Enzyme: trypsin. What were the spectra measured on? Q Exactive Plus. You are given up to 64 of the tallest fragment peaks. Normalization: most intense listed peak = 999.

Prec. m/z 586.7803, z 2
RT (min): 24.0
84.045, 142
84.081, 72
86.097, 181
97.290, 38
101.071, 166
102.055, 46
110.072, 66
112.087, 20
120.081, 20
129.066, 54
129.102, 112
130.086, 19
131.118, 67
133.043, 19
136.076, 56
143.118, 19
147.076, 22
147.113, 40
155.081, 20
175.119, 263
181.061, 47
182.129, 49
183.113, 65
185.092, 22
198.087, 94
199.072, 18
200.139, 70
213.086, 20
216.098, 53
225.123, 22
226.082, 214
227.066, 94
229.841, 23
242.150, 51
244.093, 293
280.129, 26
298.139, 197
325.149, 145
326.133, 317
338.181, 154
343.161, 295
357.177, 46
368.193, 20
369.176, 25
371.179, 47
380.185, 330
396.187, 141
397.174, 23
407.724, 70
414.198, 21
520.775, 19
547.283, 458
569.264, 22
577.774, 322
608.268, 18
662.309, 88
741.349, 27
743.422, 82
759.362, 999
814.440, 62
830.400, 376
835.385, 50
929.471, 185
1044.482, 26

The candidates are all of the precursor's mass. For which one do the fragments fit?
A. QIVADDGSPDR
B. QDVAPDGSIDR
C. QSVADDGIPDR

B

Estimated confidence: high, 99%
Interpreted peaks: [(84.045, "imm(Q-NH3)"), (86.097, "imm(L/I)"), (101.071, "a1"), (112.087, "imm(R-NH3)"), (175.119, "y1"), (185.092, "int PD-CO"), (213.086, "int PD"), (216.098, "a2"), (226.082, "b2-H2O"), (227.066, "b2-NH3"), (244.093, "b2"), (325.149, "b3-H2O"), (326.133, "b3-NH3"), (343.161, "b3"), (371.179, "y7-H2O^2"), (380.185, "y7^2"), (396.187, "b4-H2O"), (397.174, "b4-NH3"), (414.198, "b4"), (547.283, "y5"), (577.774, "p-H2O^2"), (608.268, "b6-H2O"), (662.309, "y6"), (741.349, "y7-H2O"), (759.362, "y7"), (830.400, "y8"), (929.471, "y9")]